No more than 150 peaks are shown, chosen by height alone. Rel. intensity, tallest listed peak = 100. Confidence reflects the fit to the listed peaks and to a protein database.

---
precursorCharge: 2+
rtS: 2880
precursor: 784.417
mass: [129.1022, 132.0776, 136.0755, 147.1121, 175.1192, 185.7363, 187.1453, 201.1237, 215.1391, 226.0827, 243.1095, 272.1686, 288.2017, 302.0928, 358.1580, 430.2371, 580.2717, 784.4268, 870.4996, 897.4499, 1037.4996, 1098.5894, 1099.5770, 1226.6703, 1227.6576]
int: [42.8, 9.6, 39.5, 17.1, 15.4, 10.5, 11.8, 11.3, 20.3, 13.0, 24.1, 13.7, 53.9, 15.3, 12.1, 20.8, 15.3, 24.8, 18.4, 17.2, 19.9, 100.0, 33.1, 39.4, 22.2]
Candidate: NQVGAPMPGTVIDIR
ID confidence: 0.90
Modified residues: none
Chemical formula: C67H114N20O21S
Calculated monoisotopic mass: 1566.8188 Da
Organism: Apis mellifera
Measured neutral mass: 1566.819 Da
Residues the ladder does not order: N1-Q2, G4-A5, P6-M7, P8-D13
Peak assignments: 175.1192 y1, 288.2017 y2, 870.4996 y8, 1098.5894 y10, 1226.6703 y12, 243.1095 b2, 226.0827 b2-NH3, 201.1237 int TV

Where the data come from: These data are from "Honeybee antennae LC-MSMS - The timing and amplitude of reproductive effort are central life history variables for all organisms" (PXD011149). The sample originates from Apis mellifera. The study asks why honey bees selected for royal jelly production raise far more queens, focusing on sensory differences in nurse bees. Antennal proteomes of nurse bees from unselected Italian bees and royal jelly bees (3 colonies each) were compared by label-free quantification. Enzyme used for proteolysis: trypsin. The spectra were recorded on Q Exactive.